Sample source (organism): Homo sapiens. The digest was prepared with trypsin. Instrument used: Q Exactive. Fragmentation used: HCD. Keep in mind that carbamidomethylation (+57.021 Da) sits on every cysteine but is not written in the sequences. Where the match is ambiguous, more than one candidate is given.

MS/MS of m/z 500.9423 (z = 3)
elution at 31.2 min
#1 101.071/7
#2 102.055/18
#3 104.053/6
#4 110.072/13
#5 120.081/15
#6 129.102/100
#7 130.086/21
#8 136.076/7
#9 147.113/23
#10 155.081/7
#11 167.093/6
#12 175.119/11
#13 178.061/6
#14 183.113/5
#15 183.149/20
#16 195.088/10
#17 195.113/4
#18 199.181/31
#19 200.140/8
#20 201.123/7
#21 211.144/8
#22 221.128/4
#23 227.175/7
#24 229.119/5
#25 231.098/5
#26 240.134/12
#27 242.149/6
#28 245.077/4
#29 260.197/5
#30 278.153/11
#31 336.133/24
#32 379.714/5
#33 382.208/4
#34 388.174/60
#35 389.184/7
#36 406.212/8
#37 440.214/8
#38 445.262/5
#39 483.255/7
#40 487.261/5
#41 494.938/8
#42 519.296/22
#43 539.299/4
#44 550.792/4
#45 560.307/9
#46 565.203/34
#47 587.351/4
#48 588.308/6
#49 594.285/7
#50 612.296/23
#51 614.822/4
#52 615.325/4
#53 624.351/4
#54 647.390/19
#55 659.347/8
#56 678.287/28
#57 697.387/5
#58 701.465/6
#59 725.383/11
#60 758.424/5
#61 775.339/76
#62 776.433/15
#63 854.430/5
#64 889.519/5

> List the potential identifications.
(-17.03)-QAAKTEIEKLQMK (99%)

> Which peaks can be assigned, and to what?
m/z 101.071: imm(Q)
m/z 102.055: imm(E)
m/z 104.053: imm(M)
m/z 129.102: y1-H2O
m/z 130.086: y1-NH3
m/z 147.113: y1
m/z 155.081: a2
m/z 278.153: y2
m/z 379.714: y6-H2O(2+)
m/z 382.208: b4
m/z 389.184: y3-NH3
m/z 406.212: y3
m/z 445.262: y7(2+)
m/z 483.255: b5
m/z 494.938: precursor-H2O(3+)
m/z 519.296: y4
m/z 539.299: b10-H2O(2+)
m/z 560.307: y9(2+)
m/z 594.285: b6-H2O
m/z 612.296: b6
m/z 624.351: y10(2+)
m/z 647.390: y5
m/z 697.387: a7
m/z 725.383: b7
m/z 758.424: y6-H2O
m/z 776.433: y6
m/z 854.430: b8
m/z 889.519: y7

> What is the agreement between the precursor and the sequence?
Since the calculated m/z is 500.9412, the error works out to +2.2 ppm.

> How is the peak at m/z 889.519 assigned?
The peak at m/z 889.519 is the ion y7, which here means the last 7 residues (IEKLQMK), charge 1+.

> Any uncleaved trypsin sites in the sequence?
Count: 2. Location: after K4 and K9.

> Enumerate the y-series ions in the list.
y1, y2, y3, y4, y5, y6, y7, y9 and y10.